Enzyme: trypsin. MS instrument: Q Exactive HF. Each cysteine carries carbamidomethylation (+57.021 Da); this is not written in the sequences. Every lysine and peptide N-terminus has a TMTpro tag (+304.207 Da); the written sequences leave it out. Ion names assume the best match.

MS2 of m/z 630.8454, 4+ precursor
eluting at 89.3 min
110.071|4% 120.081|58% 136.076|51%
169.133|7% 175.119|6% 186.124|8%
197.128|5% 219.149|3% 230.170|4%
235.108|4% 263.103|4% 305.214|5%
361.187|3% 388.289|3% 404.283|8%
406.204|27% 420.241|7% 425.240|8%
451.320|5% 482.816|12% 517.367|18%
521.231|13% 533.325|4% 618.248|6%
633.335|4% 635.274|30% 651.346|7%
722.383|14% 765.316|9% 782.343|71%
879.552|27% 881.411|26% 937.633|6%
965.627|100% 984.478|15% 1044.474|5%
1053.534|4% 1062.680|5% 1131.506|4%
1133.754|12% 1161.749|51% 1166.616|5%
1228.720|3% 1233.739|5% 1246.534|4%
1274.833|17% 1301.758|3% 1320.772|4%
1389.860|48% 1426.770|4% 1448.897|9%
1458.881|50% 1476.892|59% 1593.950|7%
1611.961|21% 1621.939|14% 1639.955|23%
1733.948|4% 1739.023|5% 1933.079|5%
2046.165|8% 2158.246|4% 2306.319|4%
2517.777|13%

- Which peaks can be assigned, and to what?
  175.119,y1
406.204,y4
521.231,y5
635.274,y6
782.343,y7
881.411,y8
1044.474,y9
1131.506,y10
1246.534,y11
420.241,b1
533.325,b2
965.627,b3
1062.680,b4
1161.749,b5
1274.833,b6
1389.860,b7
1476.892,b8
1639.955,b9
1739.023,b10
618.248,y6-NH3
765.316,y7-NH3
1458.881,b8-H2O
1621.939,b9-H2O
937.633,a3
1133.754,a5
1448.897,a8
1611.961,a9
169.133,internal PV-CO
197.128,internal PV
361.187,internal VFN
425.240,internal PVLD
120.081,imm(F)
136.076,imm(Y)
305.214,tag ion

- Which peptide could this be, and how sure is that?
  DLKPVLDSYVFNDGSSR, high, 99%

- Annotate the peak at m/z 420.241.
  The signal at m/z 420.241 corresponds to b1, namely the first residue (D), charge 1+.

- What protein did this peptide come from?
  Tumor susceptibility gene 101 protein (Tsg101, Q6IRE4), residues 34 to 50.